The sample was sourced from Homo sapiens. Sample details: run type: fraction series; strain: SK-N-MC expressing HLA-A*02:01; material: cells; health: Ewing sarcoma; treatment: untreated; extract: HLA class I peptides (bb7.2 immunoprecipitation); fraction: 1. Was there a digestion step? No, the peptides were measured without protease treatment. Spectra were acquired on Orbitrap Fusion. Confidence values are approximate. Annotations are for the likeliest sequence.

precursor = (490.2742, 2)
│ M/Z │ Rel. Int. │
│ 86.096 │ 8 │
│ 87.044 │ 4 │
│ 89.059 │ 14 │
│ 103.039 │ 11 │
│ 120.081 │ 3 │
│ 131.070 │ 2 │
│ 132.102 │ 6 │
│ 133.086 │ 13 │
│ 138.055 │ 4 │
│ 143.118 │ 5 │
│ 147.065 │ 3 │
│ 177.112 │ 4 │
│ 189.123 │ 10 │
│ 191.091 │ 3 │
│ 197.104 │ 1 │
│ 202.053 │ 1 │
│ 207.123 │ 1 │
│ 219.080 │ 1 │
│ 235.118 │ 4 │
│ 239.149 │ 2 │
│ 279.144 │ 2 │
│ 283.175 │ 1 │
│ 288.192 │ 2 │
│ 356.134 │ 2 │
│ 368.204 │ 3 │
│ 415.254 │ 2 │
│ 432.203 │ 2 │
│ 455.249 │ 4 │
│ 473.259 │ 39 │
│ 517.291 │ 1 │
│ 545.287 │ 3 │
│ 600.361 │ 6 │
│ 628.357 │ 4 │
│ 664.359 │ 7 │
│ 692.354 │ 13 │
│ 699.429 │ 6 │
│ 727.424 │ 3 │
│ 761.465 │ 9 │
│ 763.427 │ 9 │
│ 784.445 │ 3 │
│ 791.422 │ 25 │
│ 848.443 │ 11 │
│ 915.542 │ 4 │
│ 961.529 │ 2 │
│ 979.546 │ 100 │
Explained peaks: 86.096 imm. L/I | 120.081 imm. F | 132.102 y1 | 189.123 y2 | 219.080 b2 | 288.192 y3 | 432.203 b4 | 517.291 a5 | 545.287 b5 | 664.359 a6 | 692.354 b6 | 761.465 y7 | 763.427 a7 | 791.422 b7 | 848.443 b8
Ranking:
1. SMGRIFVGL | 45%
2. AM(+15.99)GRIFVGL | 45%
Neutral mass: 978.534 Da